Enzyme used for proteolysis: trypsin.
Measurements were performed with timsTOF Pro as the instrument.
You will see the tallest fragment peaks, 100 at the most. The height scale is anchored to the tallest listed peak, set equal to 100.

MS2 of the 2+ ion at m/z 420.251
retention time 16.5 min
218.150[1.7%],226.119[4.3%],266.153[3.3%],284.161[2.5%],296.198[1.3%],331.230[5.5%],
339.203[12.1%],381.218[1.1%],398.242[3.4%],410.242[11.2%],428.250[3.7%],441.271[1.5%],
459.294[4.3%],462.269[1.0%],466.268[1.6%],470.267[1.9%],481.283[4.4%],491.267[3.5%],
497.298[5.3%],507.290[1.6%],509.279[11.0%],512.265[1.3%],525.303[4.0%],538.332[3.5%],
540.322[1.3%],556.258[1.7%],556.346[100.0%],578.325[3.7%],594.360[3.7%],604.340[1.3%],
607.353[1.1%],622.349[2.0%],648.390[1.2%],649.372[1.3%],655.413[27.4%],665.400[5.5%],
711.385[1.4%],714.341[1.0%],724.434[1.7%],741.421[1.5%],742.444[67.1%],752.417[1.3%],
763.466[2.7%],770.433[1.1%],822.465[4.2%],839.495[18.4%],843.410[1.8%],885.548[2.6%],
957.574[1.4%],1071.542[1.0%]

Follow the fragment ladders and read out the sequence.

Converting the precursor at m/z 420.251 (2+) to neutral mass gives 838.487 Da.

y ladder as read from the C-terminus, with water plus a proton (19.018) as the base:
y2 218.150: +199.132 = possibly A + K (order not shown)
y3 331.230: +113.080 = L/I
y4 459.294: +128.064 = Q
y5 556.346: +97.052 = P
y6 655.413: +99.067 = V
y7 742.444: +87.031 = S
MH+ - last y ion: 97.05 = P

Reading from the N-terminal end, the b series starts at a proton (1.007):
b? 284.161: +283.154 = a gap (residues unknown)
b? 381.218: +97.057 = P
b? 509.279: +128.061 = Q
b? 622.349: +113.070 = L/I
Last b -> MH+ - H2O (whole peptide): 199.14 = possibly A + K (order not shown)

Partial sequence: PSVPQL[199.132]. L is written for L/I.

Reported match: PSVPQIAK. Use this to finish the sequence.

- AK: calculated 199.132, observed 199.132
Peptide mass: 838.491 Da (calculated).

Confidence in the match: confident
Fragment matches: y2 218.150, internal PQ 226.119, b3-18 266.153, b3 284.161, y3 331.230, internal PQI 339.203, b4 381.218, internal PQIA 410.242, y4 459.294, b5-18 491.267, b5 509.279, y5 556.346, a6 594.360, b6-18 604.340, b6 622.349, y6 655.413, y7-18 724.434, y7 742.444, precursor 839.495